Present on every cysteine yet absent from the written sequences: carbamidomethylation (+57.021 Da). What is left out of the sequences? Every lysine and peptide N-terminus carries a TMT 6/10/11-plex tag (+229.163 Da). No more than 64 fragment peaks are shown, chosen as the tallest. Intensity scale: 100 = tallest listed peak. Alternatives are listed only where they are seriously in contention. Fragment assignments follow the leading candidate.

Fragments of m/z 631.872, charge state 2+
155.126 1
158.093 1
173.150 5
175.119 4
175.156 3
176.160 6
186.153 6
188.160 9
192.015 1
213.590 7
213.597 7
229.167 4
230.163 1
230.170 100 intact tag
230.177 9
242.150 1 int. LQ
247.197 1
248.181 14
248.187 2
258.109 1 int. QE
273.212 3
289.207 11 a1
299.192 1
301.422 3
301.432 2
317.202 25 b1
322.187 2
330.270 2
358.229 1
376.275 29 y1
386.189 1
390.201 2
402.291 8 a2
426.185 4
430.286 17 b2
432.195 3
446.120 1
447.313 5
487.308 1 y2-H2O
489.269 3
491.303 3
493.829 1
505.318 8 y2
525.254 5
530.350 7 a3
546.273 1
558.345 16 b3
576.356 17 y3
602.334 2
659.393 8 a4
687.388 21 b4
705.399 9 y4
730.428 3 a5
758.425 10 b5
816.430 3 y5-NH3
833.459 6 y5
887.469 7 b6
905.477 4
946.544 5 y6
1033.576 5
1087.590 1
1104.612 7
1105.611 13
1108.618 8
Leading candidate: SLQEAEK
Certainty: weak
Competing matches: SIQEAEK (weak)
Precursor neutral mass: 1261.729 Da

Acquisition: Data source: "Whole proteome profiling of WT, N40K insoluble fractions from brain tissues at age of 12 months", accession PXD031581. Material from Mus musculus was analysed. Conditions of this sample: run type: fraction series; material: hippocampus; time: 12 months of age; extract: RIPA-insoluble fraction (8 M urea, 2% SDS); tmt mix: wild type and N40K transgenic; fraction: 34. Protease used: trypsin. Acquired on Q Exactive HF with HCD.